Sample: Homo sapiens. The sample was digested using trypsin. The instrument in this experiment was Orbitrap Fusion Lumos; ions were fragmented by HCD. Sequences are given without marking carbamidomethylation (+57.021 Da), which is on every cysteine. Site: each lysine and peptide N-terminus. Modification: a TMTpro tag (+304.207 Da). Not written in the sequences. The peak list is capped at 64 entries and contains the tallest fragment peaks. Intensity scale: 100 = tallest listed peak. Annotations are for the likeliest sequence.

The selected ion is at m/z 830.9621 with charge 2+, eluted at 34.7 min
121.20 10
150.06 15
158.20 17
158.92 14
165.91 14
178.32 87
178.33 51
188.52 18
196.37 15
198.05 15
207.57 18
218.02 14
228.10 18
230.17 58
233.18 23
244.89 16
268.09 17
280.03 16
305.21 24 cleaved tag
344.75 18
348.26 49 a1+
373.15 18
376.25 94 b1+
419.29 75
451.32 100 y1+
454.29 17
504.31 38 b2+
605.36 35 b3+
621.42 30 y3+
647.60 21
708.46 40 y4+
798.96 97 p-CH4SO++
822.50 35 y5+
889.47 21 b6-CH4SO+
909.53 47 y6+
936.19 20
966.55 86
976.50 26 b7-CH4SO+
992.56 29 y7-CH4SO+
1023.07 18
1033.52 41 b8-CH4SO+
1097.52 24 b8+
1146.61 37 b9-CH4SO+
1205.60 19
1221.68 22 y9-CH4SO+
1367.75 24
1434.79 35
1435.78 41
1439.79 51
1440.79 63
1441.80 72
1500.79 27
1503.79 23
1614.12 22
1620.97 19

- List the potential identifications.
  AQTM(+15.99)SNSGIK, near certain, 99%